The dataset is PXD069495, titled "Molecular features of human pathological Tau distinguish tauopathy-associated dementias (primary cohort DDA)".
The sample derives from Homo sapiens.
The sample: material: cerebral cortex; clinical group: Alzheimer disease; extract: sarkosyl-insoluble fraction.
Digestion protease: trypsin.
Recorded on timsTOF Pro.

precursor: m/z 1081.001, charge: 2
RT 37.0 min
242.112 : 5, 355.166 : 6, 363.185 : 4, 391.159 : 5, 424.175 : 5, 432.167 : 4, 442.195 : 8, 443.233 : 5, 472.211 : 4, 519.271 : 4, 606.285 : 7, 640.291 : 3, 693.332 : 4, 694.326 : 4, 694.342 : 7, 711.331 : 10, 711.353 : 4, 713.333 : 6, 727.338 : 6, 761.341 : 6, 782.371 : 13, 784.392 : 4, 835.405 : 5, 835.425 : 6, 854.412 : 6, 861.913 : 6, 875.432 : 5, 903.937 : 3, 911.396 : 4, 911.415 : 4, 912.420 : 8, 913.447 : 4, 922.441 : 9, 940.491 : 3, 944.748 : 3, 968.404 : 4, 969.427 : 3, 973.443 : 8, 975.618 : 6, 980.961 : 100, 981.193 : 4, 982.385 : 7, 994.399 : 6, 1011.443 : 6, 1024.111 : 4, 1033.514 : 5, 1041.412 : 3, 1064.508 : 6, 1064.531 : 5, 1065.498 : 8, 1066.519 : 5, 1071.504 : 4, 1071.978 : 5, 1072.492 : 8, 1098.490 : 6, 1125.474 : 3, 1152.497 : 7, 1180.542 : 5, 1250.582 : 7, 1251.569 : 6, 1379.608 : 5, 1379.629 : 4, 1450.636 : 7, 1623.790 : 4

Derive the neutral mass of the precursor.
The neutral mass is 2159.987 Da, from (m/z − 1.00728) × 2.

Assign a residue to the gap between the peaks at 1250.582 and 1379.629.
The step is 129.047; glutamate (E) has residue mass 129.043 and matches it.

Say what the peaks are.
y22++ (980.96), b9 (782.37), b8 (711.33), y10 (922.44), b5 (442.20), precursor-NH3++ (1072.49), b17-H2O (1450.64), y14 (1250.58), y17++ (761.34), b4 (355.17), y9 (835.43), int. PGS (242.11), b16-H2O (1379.61), y12 (1064.53), precursor-H2O++ (1071.98), b5-H2O (424.18), y5 (519.27), y7 (693.33), b10 (911.42), y15 (1379.63), y20++ (903.94), b7 (640.29)

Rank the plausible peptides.
* AEPGSPTAAEGEAASAASSTSSPK [0.99]

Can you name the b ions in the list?
b4, b5, b7, b8, b9 and b10.